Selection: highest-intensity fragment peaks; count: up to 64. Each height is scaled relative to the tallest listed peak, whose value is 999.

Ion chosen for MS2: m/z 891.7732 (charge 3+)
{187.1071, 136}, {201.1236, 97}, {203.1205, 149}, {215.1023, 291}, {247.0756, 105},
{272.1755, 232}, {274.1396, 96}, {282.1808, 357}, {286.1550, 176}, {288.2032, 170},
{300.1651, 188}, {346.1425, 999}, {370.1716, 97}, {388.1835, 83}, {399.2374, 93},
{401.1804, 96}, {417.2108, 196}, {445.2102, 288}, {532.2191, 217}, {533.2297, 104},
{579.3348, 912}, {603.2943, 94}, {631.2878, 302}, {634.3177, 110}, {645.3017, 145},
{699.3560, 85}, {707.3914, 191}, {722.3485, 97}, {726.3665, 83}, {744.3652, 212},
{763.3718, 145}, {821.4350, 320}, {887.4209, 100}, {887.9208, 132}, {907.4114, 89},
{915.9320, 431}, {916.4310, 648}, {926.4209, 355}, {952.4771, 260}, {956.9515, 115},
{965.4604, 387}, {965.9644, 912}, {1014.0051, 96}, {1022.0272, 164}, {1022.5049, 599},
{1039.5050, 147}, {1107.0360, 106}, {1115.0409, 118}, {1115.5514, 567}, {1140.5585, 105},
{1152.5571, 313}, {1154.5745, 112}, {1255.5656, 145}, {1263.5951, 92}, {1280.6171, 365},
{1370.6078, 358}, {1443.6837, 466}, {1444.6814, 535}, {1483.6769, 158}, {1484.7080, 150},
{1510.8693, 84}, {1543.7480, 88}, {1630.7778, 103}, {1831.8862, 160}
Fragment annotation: y(2) +LR 288.2032; y(5) +PGH 579.3348; y(6) +Q 707.3914; y(7) +N 821.4350; y(8) +M 952.4771; y(10) +EA 1152.5571; y(19)^2 1022.0272; b(2) +VD 215.1023; b(3) +M 346.1425; b(4) +V 445.2102; b(5) +W 631.2878; b(6) +I 744.3652; y(13)-NH3^2 763.3718; b(6)-H2O 726.3665; a(2) 187.1071; a(5) 603.2943; int(SSV) 274.1396; int(VWI) 399.2374; int(DMVW) 532.2191
Ranked matches:
1) VDMVWIVGGSSVYKEAMNQPGHLR, fairly confident, 90%
PTMs: none | Elemental formula: C118H185N33O34S2 | Precursor error: -8.4 ppm | Intensity explained: 34% | Bond coverage: 11 of 23 | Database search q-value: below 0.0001
Apparently also in the isolation window: VSLLDDTIYEC[Carbamidomethyl]VVEK/2 at m/z 891.94, with y(5) 634.3177; y(7) 926.4209; y(8) 1039.5050; y(9) 1140.5585; y(11) 1370.6078

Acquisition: The sample comes from Cricetulus griseus. Cells were lysed in RIPA buffer with sonication, then digested with trypsin by semi-automated SP3. Peptides were separated by nano C18 reversed-phase LC with a 150 min gradient and analysed by Orbitrap DDA (top 20 HCD) in positive mode. Sample details: strain: CHO-K1 (monoclonal antibody producing); material: cells; medium: SFM-II; treatment: 37 °C (no shift). Digestion was done with trypsin. Mass spectrometer: Orbitrap Eclipse. Fragmentation method: HCD.